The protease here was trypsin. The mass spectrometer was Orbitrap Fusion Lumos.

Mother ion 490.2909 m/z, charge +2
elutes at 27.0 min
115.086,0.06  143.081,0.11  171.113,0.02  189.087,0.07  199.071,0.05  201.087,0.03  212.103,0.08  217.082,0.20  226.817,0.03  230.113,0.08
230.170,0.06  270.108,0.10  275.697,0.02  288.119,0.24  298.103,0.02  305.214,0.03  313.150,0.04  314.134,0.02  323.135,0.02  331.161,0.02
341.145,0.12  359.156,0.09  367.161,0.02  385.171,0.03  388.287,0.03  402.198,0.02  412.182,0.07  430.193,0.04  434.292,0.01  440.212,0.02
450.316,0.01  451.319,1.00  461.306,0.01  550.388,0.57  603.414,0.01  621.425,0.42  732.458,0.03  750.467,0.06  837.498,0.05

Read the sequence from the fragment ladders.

A precursor at m/z 490.2909 with charge 2+ means a neutral mass of 978.567 Da.

The y series is read from the C-terminus and starts from water plus a proton (19.018):
y1 451.319: +432.301 = K(+304.21)
y2 550.388: +99.069 = V
y3 621.425: +71.037 = A
y4 750.467: +129.042 = E
y5 837.498: +87.031 = S
Mass difference, last y ion to MH+: 142.08 = perhaps A + A

Start at 1.007 (a proton) and follow the b series from the N-terminus:
b2 143.081: +142.074 = perhaps A + A
b3 230.113: +87.032 = S
b4 359.156: +129.043 = E
b5 430.193: +71.037 = A
Interval from the last b ion to the full peptide (MH+ less H2O): 531.37 = a gap consistent with K(+304.21) + V

These steps get as far as {142.074}SEAVK(+304.21), leaving the gaps open.

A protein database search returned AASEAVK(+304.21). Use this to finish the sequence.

142.074: AA, 142.074 by calculation
Peptide mass: 978.567 Da (calculated).

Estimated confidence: 0.99
Ions assigned: 451.319 = y1; 550.388 = y2; 621.425 = y3; 750.467 = y4; 837.498 = y5; 143.081 = b2; 230.113 = b3; 359.156 = b4; 430.193 = b5; 434.292 = y1-NH3; 603.414 = y3-H2O; 732.458 = y4-H2O; 212.103 = b3-H2O; 341.145 = b4-H2O; 412.182 = b5-H2O; 115.086 = a2; 331.161 = a4; 402.198 = a5; 171.113 = internal AV; 189.087 = internal SE-CO; 199.071 = internal SE-H2O; 201.087 = internal EA; 217.082 = internal SE; 270.108 = internal ASE-H2O; 288.119 = internal ASE; 305.214 = tag ion